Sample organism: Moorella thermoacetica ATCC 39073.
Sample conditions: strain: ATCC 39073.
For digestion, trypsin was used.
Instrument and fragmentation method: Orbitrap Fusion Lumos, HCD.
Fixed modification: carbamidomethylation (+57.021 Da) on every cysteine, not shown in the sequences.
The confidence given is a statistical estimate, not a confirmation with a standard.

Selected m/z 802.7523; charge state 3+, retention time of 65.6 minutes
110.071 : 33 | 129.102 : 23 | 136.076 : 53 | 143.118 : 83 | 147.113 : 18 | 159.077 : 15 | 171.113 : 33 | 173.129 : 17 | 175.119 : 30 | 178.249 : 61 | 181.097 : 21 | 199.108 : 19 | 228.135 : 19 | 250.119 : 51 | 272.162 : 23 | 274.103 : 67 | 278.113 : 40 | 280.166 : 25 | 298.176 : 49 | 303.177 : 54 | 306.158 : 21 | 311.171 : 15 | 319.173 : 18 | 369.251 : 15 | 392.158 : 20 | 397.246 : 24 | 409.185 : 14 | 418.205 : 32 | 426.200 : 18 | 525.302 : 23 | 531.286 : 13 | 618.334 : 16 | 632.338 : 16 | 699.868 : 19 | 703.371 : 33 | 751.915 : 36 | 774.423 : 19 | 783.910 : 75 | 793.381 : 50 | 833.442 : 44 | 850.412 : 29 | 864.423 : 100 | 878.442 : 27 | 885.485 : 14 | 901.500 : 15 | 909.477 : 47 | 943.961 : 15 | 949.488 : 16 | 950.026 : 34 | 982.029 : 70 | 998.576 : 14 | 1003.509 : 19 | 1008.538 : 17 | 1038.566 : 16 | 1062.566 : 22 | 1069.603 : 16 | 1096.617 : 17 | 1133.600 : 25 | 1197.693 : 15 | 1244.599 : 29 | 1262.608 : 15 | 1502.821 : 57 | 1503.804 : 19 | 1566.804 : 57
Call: GITGDPTVVPAHQALVM[Oxidation]ATLN[Deamidated]GAR
Certainty: very strong, 99%
Could also be: none
Modified residues: oxidation on M17 and deamidation on N21 | Elemental formula: C103H172N30O34S | Calculated monoisotopic mass: 2405.2373 Da | Precursor mass error: -0.9 ppm | Intensity explained: 55% | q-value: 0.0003
Peak assignments:
110.071 : 33 "immonium H" | 129.102 : 23 "?" | 136.076 : 53 "?" | 143.118 : 83 "a2" | 147.113 : 18 "?" | 159.077 : 15 "?" | 171.113 : 33 "b2" | 173.129 : 17 "?" | 175.119 : 30 "y1" | 178.249 : 61 "?" | 181.097 : 21 "?" | 199.108 : 19 "?" | 228.135 : 19 "?" | 250.119 : 51 "?" | 272.162 : 23 "b3" | 274.103 : 67 "internal TGD" | 278.113 : 40 "?" | 280.166 : 25 "internal PTV-18" | 298.176 : 49 "internal PTV" | 303.177 : 54 "y3" | 306.158 : 21 "internal PAH" | 311.171 : 15 "b4-18" | 319.173 : 18 "?" | 369.251 : 15 "?" | 392.158 : 20 "?" | 397.246 : 24 "internal PTVV" | 409.185 : 14 "?" | 418.205 : 32 "y4" | 426.200 : 18 "b5-18" | 525.302 : 23 "?" | 531.286 : 13 "y5" | 618.334 : 16 "internal PAHQAL" | 632.338 : 16 "y6" | 699.868 : 19 "y13(2+)" | 703.371 : 33 "y7" | 751.915 : 36 "?" | 774.423 : 19 "?" | 783.910 : 75 "y15(2+)" | 793.381 : 50 "?" | 833.442 : 44 "y16(2+)" | 850.412 : 29 "y8" | 864.423 : 100 "?" | 878.442 : 27 "?" | 885.485 : 14 "y9-64" | 901.500 : 15 "?" | 909.477 : 47 "?" | 943.961 : 15 "?" | 949.488 : 16 "y9" | 950.026 : 34 "y19-64(2+)" | 982.029 : 70 "y19(2+)" | 998.576 : 14 "?" | 1003.509 : 19 "?" | 1008.538 : 17 "b11" | 1038.566 : 16 "?" | 1062.566 : 22 "y10" | 1069.603 : 16 "y11-64" | 1096.617 : 17 "?" | 1133.600 : 25 "y11" | 1197.693 : 15 "?" | 1244.599 : 29 "?" | 1262.608 : 15 "?" | 1502.821 : 57 "y15-64" | 1503.804 : 19 "?" | 1566.804 : 57 "y15"